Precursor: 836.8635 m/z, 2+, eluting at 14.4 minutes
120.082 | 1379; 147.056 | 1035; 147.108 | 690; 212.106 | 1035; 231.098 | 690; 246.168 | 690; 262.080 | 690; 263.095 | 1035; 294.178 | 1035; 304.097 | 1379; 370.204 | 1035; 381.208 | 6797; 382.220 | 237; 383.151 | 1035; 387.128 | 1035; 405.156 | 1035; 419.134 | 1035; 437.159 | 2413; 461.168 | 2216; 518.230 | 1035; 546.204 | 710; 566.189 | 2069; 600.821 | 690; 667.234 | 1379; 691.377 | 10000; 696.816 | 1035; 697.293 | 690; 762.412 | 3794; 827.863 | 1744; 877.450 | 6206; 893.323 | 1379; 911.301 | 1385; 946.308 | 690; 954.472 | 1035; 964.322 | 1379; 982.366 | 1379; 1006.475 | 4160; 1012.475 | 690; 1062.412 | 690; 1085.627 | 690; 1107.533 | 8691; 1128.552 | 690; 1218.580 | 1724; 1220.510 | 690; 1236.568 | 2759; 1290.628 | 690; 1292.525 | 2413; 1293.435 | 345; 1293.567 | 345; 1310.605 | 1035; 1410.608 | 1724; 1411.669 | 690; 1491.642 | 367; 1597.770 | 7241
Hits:
- FDC(+71.04)ETEDAPNVSFK 99%
Theoretical neutral mass: 1671.7087 Da; Mass error: +2.3 ppm; Matched intensity: 64%; Bonds covered: 9 of 13; Protein match: Titin (A0A8P4FY84); Stretches of unproven order: F1-D2, P9-V11, F13-K14
Annotated peaks:
691.377,y_6
1107.533,y_10
381.208,y_3
877.450,y_8
1006.475,y_9
762.412,y_7
1236.568,y_11
1292.525,b_11
566.189,b_4
827.863,prec-H2O²⁺
1218.580,y_11-H2O
1410.608,y_12
911.301,b_7
120.082,Imm-F
304.097,int C(+71.04)E
667.234,b_5
964.322,b_8-H2O
294.178,y_2
419.134,b_3-H2O
696.816,y_12-H2O²⁺
231.098,int ET
697.293,y_12-NH3²⁺

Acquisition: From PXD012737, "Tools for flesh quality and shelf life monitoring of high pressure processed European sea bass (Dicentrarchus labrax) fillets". Taxon: Dicentrarchus labrax. Recorded for this sample: run type: pooled QC. Proteolysis: trypsin. The mass spectrometer used for acquisition was TripleTOF 5600.